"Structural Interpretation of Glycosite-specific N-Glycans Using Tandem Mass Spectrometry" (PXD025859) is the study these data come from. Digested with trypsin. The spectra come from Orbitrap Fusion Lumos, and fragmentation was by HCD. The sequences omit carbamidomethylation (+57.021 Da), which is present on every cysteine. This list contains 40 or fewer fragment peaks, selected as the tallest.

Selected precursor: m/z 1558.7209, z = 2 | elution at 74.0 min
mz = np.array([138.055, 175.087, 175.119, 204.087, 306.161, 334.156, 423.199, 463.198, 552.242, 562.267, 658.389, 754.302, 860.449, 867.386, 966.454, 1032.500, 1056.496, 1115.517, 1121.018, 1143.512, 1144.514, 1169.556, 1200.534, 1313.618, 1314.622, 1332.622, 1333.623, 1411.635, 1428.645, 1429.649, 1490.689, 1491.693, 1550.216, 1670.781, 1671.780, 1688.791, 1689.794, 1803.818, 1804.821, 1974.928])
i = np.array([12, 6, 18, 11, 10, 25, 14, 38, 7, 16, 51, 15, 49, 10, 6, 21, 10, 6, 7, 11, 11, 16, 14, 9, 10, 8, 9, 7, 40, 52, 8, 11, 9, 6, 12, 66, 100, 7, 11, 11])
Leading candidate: FWEVISDEHGIDPTGTYHGDSDLQLER
Assignment confidence: secure, 99%
Chemical formula: C137H198N36O48
Precursor mass error: +3.6 ppm
Matched intensity: 86%
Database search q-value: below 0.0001
Precursor neutral mass: 3115.427 Da
Labelled peaks: [(175.119, "y1+"), (306.161, "a2+"), (334.156, "b2+"), (423.199, "int(HGID)"), (463.198, "b3+"), (562.267, "b4+"), (658.389, "y5+"), (860.449, "y7+"), (1032.500, "y9+"), (1115.517, "a9+"), (1143.512, "b9+"), (1144.514, "b9+ iso1"), (1169.556, "y10+"), (1200.534, "b10+"), (1313.618, "b11+"), (1314.622, "b11+ iso1"), (1332.622, "y11+"), (1333.623, "y11+ iso1"), (1428.645, "b12+"), (1429.649, "b12+ iso1"), (1490.689, "y13+"), (1491.693, "y13+ iso1"), (1550.216, "precursor-NH3++"), (1670.781, "y15-H2O+"), (1671.780, "y15-H2O+ iso1"), (1688.791, "y15+"), (1689.794, "y15+ iso1"), (1803.818, "y16+"), (1804.821, "y16+ iso1")]